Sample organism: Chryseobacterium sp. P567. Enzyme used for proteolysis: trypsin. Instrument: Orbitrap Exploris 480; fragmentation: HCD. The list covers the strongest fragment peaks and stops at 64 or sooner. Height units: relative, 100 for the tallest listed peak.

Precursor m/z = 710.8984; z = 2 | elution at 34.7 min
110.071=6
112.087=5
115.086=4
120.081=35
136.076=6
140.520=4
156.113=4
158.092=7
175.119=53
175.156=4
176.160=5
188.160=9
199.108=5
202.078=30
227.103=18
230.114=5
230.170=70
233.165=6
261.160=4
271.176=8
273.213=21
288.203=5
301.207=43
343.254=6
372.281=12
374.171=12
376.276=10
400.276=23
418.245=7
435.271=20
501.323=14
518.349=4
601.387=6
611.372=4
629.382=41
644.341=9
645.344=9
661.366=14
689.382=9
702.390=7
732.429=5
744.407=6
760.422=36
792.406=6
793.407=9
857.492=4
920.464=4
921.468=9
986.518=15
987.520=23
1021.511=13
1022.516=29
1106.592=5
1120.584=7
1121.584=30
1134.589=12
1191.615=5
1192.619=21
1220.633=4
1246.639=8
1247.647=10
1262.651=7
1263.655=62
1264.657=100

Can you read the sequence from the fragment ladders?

Precursor (2+) at m/z 710.8984: neutral mass 1419.782 Da.

The y series goes from the C-terminus, and its starting value is water plus a proton (19.018):
y1 175.119: +156.101 = R
y2 288.203: +113.084 = L/I
y3 435.271: +147.068 = F
y5 661.366: +226.095 = perhaps E + P (order unknown)
y6 792.406: +131.040 = M
y7 920.464: +128.058 = Q
y8 1021.511: +101.047 = T
y9 1120.584: +99.073 = V
Beyond the last y ion, up to the whole peptide (MH+): 300.21 = A with the terminal +229.16

We read the b series from the N-terminus, starting from a proton (1.007):
b1 301.207: +300.200 = A with the terminal +229.16
b2 400.276: +99.069 = V
b3 501.323: +101.047 = T
b4 629.382: +128.059 = Q
b5 760.422: +131.040 = M
b7 986.518: +226.096 = perhaps E + P (order unknown)
Step from the final b ion to the whole peptide (MH+ - H2O): 416.26 = unidentified residues

Reading, N- to C-terminus: [TMT6plex]-AVTQM{226.096}FLR (unresolved stretches are given as masses). I and L are not distinguished.

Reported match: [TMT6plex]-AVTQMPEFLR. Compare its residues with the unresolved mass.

226.096: PE, 226.095 by calculation
Whole peptide: calculated 1419.775 Da, measured 1419.782.

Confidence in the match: high, 90%
Labelled peaks:
175.119  y1
288.203  y2
435.271  y3
661.366  y5
792.406  y6
920.464  y7
1021.511  y8
1120.584  y9
301.207  b1
400.276  b2
501.323  b3
629.382  b4
760.422  b5
986.518  b7
158.092  y1-NH3
271.176  y2-NH3
418.245  y3-NH3
644.341  y5-NH3
611.372  b4-H2O
273.213  a1
372.281  a2
601.387  a4
732.429  a5
199.108  int. PE-CO
227.103  int. PE
230.114  int. TQ
233.165  int. FL-CO
261.160  int. FL
374.171  int. PEF
112.087  imm R-NH3
120.081  imm F
230.170  intact tag